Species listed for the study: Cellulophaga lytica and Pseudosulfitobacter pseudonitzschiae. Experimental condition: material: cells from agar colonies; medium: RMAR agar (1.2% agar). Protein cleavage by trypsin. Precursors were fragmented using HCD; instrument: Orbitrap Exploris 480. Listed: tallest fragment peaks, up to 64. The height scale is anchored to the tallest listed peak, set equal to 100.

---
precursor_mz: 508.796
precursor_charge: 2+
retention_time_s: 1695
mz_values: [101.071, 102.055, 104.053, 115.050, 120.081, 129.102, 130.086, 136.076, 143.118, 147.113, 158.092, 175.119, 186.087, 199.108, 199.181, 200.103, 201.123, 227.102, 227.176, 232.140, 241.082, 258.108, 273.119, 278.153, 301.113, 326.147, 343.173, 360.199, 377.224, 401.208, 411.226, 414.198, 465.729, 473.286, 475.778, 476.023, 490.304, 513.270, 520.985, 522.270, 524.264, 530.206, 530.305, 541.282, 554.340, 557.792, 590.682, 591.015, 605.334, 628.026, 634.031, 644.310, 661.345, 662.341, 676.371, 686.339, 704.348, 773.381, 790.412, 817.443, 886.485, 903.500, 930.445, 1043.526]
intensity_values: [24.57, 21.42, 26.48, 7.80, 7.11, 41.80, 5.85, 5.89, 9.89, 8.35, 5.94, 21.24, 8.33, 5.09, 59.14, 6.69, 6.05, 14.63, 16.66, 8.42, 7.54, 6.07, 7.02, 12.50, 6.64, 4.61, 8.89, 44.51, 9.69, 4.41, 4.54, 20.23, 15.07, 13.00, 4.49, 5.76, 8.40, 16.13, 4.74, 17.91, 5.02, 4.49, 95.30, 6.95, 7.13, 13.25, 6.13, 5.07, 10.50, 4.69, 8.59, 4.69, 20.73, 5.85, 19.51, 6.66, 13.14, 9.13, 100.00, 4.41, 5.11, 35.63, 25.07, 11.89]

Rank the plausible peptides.
ILNADLVMK, probability 99%

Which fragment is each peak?
147.113 [y(1)] | 278.153 [y(2)] | 377.224 [y(3)] | 490.304 [y(4)] | 605.334 [y(5)] | 676.371 [y(6)] | 790.412 [y(7)] | 903.500 [y(8)] | 227.176 [b(2)] | 129.102 [y(1)-H2O] | 130.086 [y(1)-NH3] | 360.199 [y(3)-NH3] | 473.286 [y(4)-NH3] | 773.381 [y(7)-NH3] | 199.181 [a(2)] | 301.113 [internal-NAD] | 414.198 [internal-LNAD] | 104.053 [imm. M]
Another precursor seems to contribute: KHFQYPEIAQEMGIQGR, 4+, precursor 508.76. Ions: 175.119 [y(1)] | 232.140 [y(2)] | 530.305 [y(5)] | 661.345 [y(6)] | 704.348 [b(5)] | 930.445 [b(7)]